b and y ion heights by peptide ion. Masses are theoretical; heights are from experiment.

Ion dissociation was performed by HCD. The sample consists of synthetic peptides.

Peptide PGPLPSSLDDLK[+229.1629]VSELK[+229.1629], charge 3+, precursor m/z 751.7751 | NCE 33
155.081;36 "b(2)"|252.134;34 "b(3)"|365.218;38 "b(4)"|376.276;9 "y(1)"
462.271;3 "b(5)"|489.360;7 "y(2)"|581.384;4 "y(6)++"|618.402;3 "y(3)"
637.926;22 "y(7)++"|695.440;14 "y(8)++"|705.434;10 "y(4)"|725.411;2 "b(12)++"
752.953;31 "y(9)++"|804.503;5 "y(5)"|809.495;4 "y(10)++"|853.011;8 "y(11)++"
864.446;1 "b(9)"|896.527;11 "y(12)++"|945.053;100 "y(13)++"|979.473;2 "b(10)"
1001.595;4 "y(14)++"|1050.122;4 "y(15)++"|1078.633;2 "y(16)++"

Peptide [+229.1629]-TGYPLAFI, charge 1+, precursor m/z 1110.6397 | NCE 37
279.170;4 "y(2)"|331.218;23 "b(1)"|350.207;1 "y(3)"|388.239;74 "b(2)"
551.303;100 "b(3)"|560.344;3 "y(5)"|648.355;16 "b(4)"|761.440;31 "b(5)"
832.477;15 "b(6)"|979.545;3 "b(7)"

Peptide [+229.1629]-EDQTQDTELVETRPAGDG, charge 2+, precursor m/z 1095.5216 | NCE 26
359.213;7 "b(1)"|416.178;8 "y(5)"|474.240;30 "b(2)"|572.279;3 "y(6)"
602.298;5 "b(3)"|673.326;22 "y(7)"|703.346;4 "b(4)"|802.369;10 "y(8)"
887.936;14 "b(13)++"|901.437;5 "y(9)"|946.432;31 "b(6)"|1014.521;7 "y(10)"
1047.479;3 "b(7)"|1058.006;100 "b(17)++"|1176.522;7 "b(8)"|1244.612;28 "y(12)"
1289.606;5 "b(9)"|1388.674;6 "b(10)"|1517.717;10 "b(11)"|1716.803;4 "y(16)"

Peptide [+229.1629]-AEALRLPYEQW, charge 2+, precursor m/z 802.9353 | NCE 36
205.097;29 "y(1)"|301.207;35 "b(1)"|333.156;15 "y(2)"|385.740;53 "b(5)++"
430.250;58 "b(2)"|442.282;11 "b(6)++"|462.198;5 "y(3)"|490.808;8 "b(7)++"
501.287;50 "b(3)"|572.340;18 "b(8)++"|614.371;47 "b(4)"|625.262;2 "y(4)"
636.861;100 "b(9)++"|700.890;62 "b(10)++"|722.314;35 "y(5)"|770.472;30 "b(5)"
835.398;12 "y(6)"|883.556;9 "b(6)"|991.500;14 "y(7)"|1104.584;12 "y(8)"
1143.672;8 "b(8)"|1175.621;35 "y(9)"|1272.715;20 "b(9)"|1304.663;27 "y(10)"
1400.774;5 "b(10)"

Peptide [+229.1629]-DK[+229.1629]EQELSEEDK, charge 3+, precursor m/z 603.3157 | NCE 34
147.113;39 "y(1)"|262.140;63 "y(2)"|345.197;11 "b(1)"|351.731;5 "b(2)++"
391.182;15 "y(3)"|416.252;15 "b(3)++"|480.282;10 "b(4)++"|520.225;6 "y(4)"
544.803;64 "b(5)++"|601.345;48 "b(6)++"|607.257;9 "y(5)"|644.861;39 "b(7)++"
709.382;76 "b(8)++"|720.341;9 "y(6)"|732.375;9 "y(10)++"|773.904;100 "b(9)++"
831.417;88 "b(10)++"

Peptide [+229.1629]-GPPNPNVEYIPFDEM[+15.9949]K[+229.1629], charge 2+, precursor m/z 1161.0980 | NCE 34
287.192;50 "b(1)"|376.276;27 "y(1)"|384.244;27 "b(2)"|481.297;1 "b(3)"
523.311;12 "y(2)"|595.340;100 "b(4)"|652.354;25 "y(3)"|692.393;7 "b(5)"
767.381;5 "y(4)"|806.436;21 "b(6)"|905.504;22 "b(7)"|1011.502;53 "y(6)"
1018.006;29 "y(15)++"|1034.547;30 "b(8)"|1124.586;7 "y(7)"|1197.610;41 "b(9)"
1287.649;5 "y(8)"|1310.694;55 "b(10)"|1416.692;4 "y(9)"|1515.760;1 "y(10)"
1554.815;1 "b(12)"|1669.842;7 "b(13)"|1726.856;3 "y(12)"|1798.885;2 "b(14)"

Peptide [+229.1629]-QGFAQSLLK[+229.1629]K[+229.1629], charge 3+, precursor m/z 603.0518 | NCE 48
120.081;37 "imm. F"|358.229;87 "b(1)"|367.270;5 "y(2)++"|376.276;100 "y(1)"
415.250;69 "b(2)"|423.812;7 "y(3)++"|480.355;3 "y(4)++"|523.871;9 "y(5)++"
562.319;74 "b(3)"|587.900;3 "y(6)++"|623.418;3 "y(7)++"|633.356;43 "b(4)"
716.440;3 "b(9)++"|725.463;8 "y(9)++"|733.534;16 "y(2)"|761.414;33 "b(5)"
846.618;11 "y(3)"|848.446;30 "b(6)"|959.702;5 "y(4)"|961.530;15 "b(7)"
1046.734;7 "y(5)"|1074.615;8 "b(8)"|1174.792;3 "y(6)"